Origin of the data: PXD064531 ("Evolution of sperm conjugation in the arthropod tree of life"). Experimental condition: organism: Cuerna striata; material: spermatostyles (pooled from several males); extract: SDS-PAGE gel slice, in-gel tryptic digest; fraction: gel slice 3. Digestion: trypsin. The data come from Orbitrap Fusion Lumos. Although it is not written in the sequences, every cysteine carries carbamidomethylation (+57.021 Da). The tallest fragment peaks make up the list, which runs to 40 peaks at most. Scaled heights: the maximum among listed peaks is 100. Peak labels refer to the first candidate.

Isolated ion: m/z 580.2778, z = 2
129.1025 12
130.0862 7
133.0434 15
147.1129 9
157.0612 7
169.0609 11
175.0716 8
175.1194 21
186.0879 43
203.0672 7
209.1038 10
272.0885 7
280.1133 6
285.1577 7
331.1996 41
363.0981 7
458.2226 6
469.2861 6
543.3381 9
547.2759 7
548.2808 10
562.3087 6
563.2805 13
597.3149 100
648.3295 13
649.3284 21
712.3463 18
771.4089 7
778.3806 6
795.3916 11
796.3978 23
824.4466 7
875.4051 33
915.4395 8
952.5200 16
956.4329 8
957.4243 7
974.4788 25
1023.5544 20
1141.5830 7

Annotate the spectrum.
m/z 169.0609: b2-NH3
m/z 175.1194: y1
m/z 186.0879: b2
m/z 285.1577: b3
m/z 597.3149: y5
m/z 712.3463: y6
m/z 875.4051: y7
m/z 974.4788: y8

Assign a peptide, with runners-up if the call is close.
GQVYDPNNPR (0.99)
Looks chimeric with: SDCFTSEPSK (2+), giving y1 147.1129, b2 203.0672, y3 331.1996, b3 363.0981, y5 547.2759, y7 795.3916